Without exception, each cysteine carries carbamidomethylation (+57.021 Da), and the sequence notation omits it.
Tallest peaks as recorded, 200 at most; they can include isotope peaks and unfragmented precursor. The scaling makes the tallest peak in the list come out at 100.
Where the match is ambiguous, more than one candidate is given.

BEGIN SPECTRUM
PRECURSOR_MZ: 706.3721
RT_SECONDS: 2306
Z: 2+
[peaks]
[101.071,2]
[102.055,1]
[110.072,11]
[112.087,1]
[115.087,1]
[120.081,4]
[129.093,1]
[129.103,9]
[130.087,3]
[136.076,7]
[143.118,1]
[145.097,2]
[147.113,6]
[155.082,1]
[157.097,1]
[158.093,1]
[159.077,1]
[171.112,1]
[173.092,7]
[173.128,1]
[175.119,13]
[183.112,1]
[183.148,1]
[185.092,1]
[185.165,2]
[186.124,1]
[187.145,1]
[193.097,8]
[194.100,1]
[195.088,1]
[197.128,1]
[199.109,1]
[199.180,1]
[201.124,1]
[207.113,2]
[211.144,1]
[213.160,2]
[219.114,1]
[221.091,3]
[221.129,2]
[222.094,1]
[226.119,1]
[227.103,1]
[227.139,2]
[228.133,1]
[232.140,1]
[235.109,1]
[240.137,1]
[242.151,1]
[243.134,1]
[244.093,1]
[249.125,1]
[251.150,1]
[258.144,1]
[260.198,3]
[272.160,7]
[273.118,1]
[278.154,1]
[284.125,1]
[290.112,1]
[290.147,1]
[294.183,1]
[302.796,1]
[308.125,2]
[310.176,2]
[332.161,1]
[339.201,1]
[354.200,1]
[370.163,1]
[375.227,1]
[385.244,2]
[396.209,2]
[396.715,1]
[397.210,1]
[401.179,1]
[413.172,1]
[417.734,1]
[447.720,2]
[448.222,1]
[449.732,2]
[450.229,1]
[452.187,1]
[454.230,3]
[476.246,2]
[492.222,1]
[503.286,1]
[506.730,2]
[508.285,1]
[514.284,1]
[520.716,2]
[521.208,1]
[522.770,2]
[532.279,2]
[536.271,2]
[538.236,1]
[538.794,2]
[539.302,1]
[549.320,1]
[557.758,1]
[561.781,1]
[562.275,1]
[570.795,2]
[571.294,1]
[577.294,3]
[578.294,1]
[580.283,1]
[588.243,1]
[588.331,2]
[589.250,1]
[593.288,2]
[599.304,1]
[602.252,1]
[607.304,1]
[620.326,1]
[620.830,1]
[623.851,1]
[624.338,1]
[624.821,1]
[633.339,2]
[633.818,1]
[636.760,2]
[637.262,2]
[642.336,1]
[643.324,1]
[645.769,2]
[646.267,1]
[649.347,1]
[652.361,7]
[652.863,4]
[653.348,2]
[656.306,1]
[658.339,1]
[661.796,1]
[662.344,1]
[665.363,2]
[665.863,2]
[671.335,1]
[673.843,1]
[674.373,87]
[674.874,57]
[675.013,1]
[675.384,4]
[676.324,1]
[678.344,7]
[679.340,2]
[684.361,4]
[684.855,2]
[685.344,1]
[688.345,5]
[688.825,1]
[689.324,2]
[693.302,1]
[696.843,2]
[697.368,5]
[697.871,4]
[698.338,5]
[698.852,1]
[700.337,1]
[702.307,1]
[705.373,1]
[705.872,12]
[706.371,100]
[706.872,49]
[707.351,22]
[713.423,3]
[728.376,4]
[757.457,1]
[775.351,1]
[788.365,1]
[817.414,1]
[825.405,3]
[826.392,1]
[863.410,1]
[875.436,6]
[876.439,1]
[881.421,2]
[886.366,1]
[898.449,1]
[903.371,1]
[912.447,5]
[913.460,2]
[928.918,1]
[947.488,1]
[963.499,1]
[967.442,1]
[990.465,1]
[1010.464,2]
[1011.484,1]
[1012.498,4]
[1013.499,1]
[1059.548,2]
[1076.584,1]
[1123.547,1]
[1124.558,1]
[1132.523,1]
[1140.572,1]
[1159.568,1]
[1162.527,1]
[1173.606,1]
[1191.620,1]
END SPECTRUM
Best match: TAVLETM[Oxidation]TAFRR - probable, 90%
Molecular formula: C60H102N18O19S; Calculated monoisotopic mass: 1410.7289 Da; Explained intensity: 54%; Bonds covered: 6 of 11; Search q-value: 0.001; Protein: Delta-aminolevulinic acid dehydratase (Alad, P10518); Protein positions: 298-309; Protein's organism: Mus musculus
Peak annotations:
706.371 → precursor^2+
674.373 → precursor-CH4SO^2+
674.874 → precursor-CH4SO^2+ iso1
706.872 → precursor^2+ iso1
175.119 → y1
173.092 → b2
272.160 → b3
697.368 → precursor-H2O^2+
120.081 → imm. F
697.871 → precursor-H2O^2+ iso1
145.097 → a2
881.421 → y7-NH3
1010.464 → y8-NH3
449.732 → y7^2+
385.244 → b4
588.331 → y10-CH4SO^2+
570.795 → y9^2+
538.794 → y9-CH4SO^2+
1123.547 → y9-NH3
112.087 → imm. R-NH3
417.734 → y7-CH4SO^2+
1076.584 → y9-CH4SO
963.499 → y8-CH4SO
155.082 → b2-H2O
898.449 → y7
620.326 → y10^2+
571.294 → y9^2+ iso1
450.229 → y7^2+ iso1
1124.558 → y9-NH3 iso1
514.284 → b5
620.830 → y10^2+ iso1
549.320 → y4
158.093 → y1-NH3
863.410 → b8
102.055 → imm. E
Further peaks fit a co-eluting peptide: HGEQHEGQHYSIPLQDLK/3 at m/z 706.01, with y1 147.113, b2 195.088, y2 260.198, y3 375.227, b4 452.187, y4 503.286, b5 589.250, y6 713.423, b8 903.371

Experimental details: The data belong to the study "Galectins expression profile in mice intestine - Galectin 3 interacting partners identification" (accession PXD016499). The biological material was derived from Mus musculus. The sample: strain: C57BL/6; material: jejunum enterocytes. For digestion, trypsin was used. Fragmentation used: HCD.